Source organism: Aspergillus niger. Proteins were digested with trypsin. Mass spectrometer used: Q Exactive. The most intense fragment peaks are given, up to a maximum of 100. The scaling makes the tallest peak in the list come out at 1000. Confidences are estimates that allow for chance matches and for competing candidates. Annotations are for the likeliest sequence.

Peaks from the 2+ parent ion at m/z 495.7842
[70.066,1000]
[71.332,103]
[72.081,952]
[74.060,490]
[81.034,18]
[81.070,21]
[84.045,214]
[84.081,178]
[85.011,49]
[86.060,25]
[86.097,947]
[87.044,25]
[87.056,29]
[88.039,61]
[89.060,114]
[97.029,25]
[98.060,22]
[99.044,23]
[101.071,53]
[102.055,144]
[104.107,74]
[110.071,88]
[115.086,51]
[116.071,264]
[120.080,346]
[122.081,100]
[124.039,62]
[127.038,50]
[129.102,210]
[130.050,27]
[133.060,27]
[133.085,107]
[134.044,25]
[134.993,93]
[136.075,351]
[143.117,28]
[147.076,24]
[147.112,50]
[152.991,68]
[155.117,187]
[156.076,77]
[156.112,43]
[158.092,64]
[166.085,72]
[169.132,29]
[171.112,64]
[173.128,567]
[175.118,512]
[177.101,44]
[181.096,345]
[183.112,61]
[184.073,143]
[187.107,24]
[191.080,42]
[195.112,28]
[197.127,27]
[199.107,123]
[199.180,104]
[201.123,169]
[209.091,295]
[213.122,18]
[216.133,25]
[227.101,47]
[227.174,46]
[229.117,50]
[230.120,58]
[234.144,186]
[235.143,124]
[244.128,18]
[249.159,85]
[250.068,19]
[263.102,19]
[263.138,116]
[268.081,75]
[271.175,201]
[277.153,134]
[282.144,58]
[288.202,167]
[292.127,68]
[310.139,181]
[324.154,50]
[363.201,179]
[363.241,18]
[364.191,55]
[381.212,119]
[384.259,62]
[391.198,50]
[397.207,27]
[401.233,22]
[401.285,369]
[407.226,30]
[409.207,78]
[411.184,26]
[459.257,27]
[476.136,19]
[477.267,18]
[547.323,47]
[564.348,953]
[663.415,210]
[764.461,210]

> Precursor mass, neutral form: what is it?
Evaluating 2 × (m/z − 1.00728) gives 989.554 Da.

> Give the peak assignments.
70.066 -> immonium P, 72.081 -> immonium V, 74.060 -> immonium T, 84.045 -> immonium E-H2O, 86.097 -> immonium L/I, 102.055 -> a1, 136.075 -> immonium Y, 158.092 -> y1-NH3, 173.128 -> internal-TV-CO, 175.118 -> y1, 183.112 -> internal-TV-H2O, 199.107 -> a2, 199.180 -> internal-LI-CO, 201.123 -> internal-TV, 209.091 -> b2-H2O, 227.101 -> b2, 227.174 -> internal-LI, 235.143 -> internal-VY-CO, 249.159 -> internal-YL-CO, 263.138 -> internal-VY, 271.175 -> y2-NH3, 277.153 -> internal-YL, 288.202 -> y2, 310.139 -> b3-H2O, 384.259 -> y3-NH3, 401.285 -> y3, 409.207 -> b4-H2O, 477.267 -> internal-TVYL, 547.323 -> y4-NH3, 564.348 -> y4, 663.415 -> y5, 764.461 -> y6

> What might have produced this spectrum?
{"EPTVYLIR": "confident, 99%"}